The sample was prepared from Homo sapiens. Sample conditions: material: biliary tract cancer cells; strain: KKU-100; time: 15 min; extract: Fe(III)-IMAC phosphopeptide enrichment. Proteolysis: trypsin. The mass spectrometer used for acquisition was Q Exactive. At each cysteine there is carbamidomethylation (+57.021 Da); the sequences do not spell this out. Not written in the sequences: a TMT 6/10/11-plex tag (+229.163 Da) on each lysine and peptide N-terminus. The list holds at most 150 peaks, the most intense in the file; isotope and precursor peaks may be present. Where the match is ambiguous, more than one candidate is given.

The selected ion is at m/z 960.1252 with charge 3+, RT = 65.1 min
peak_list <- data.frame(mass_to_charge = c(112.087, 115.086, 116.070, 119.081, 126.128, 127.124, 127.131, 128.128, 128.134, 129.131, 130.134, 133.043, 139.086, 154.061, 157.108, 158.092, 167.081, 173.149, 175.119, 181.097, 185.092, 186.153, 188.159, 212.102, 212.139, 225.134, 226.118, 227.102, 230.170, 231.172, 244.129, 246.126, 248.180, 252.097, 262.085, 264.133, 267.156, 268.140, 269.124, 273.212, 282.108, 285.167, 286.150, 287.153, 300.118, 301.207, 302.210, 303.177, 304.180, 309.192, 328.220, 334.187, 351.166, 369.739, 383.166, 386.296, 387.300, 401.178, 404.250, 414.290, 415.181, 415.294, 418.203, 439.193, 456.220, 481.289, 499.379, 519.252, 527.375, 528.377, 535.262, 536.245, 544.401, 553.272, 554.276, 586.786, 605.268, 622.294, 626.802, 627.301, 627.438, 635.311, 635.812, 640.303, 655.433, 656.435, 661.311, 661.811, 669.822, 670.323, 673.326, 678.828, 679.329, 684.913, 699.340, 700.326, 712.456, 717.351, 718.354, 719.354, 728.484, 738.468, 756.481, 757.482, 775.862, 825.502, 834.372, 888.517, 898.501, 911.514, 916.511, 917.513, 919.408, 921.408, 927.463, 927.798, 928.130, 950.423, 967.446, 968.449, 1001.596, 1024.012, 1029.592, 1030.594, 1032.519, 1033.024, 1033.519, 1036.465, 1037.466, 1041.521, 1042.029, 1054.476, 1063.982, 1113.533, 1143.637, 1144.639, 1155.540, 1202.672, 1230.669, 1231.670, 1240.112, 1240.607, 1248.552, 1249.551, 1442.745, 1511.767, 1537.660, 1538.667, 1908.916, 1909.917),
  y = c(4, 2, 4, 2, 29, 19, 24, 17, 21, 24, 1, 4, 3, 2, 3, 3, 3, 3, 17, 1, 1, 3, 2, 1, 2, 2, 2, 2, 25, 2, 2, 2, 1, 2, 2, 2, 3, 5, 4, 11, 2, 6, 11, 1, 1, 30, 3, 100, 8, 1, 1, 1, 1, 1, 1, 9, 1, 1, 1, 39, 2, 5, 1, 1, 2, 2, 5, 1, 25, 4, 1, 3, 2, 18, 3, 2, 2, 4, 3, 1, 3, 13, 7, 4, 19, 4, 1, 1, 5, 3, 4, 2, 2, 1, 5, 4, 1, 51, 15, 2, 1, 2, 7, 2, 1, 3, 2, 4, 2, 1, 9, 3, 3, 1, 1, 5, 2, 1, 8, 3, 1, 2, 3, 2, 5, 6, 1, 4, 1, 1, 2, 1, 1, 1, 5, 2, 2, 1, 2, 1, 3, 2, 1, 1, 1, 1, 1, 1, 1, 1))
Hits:
1. ALIQTCLNSPDS(+79.97)PPRSDPTTDQR	99%
Elemental formula: C113[13C]4H194N34[15N]O45PS
Theoretical neutral mass: 2877.3531 Da
Precursor mass error: +0.2 ppm
Share of listed intensity explained: 83%
Cleavages seen: 18 of 22
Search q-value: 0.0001
Taxon: Homo sapiens
Neutral mass: 2877.354 Da
Residues whose order the peaks leave open: P10-D11, P14-R15, S16-D17, P18-T19
Interpreted peaks: 112.087 -> Imm-R-17, 126.128 -> reporter, 127.124 -> reporter, 127.131 -> reporter, 128.128 -> reporter, 128.134 -> reporter, 129.131 -> reporter, 130.134 -> reporter, 133.043 -> Imm-C(cam), 157.108 -> y1-18, 158.092 -> y1-17, 167.081 -> int SP-18, 175.119 -> y1, 185.092 -> int SP, 230.170 -> intact tag, 231.172 -> intact tag M+1, 262.085 -> int TC, 273.212 -> a1, 282.108 -> int SPD-18, 285.167 -> y2-18, 286.150 -> y2-17, 287.153 -> y2-17 M+1, 300.118 -> int SPD, 301.207 -> b1, 302.210 -> b1 M+1, 303.177 -> y2, 304.180 -> y2 M+1, 386.296 -> a2, 387.300 -> a2 M+1, 401.178 -> y3-17, 414.290 -> b2, 415.181 -> int DPTT, 415.294 -> b2 M+1, 418.203 -> y3, 456.220 -> int PRSD, 499.379 -> a3, 519.252 -> y4, 527.375 -> b3, 528.377 -> b3 M+1, 553.272 -> int PPRSD, 554.276 -> int PPRSD M+1, 586.786 -> y10(2+), 626.802 -> y11-17(2+), 627.301 -> y11-17(2+) M+1, 627.438 -> a4, 635.311 -> y11(2+), 635.812 -> y11(2+) M+1, 655.433 -> b4, 656.435 -> b4 M+1, 669.822 -> y12-98(2+), 670.323 -> y12-98(2+) M+1, 699.340 -> y6-18, 700.326 -> y6-17, 717.351 -> y6, 718.354 -> y6 M+1, 719.354 -> y6 M+2, 728.484 -> a5, 738.468 -> b5-18, 756.481 -> b5, 757.482 -> b5 M+1, 775.862 -> y14-98(2+), 888.517 -> a6, 898.501 -> b6-18, 916.511 -> b6, 917.513 -> b6 M+1, 919.408 -> y8, 927.463 -> p-98(3+), 1001.596 -> a7, 1029.592 -> b7, 1030.594 -> b7 M+1, 1032.519 -> b17-98(2+), 1033.024 -> b17-98(2+) M+1, 1033.519 -> b17-98(2+) M+2, 1143.637 -> b8, 1144.639 -> b8 M+1, 1155.540 -> y10-17, 1202.672 -> a9, 1230.669 -> b9, 1231.670 -> b9 M+1, 1442.745 -> b11, 1511.767 -> b12-98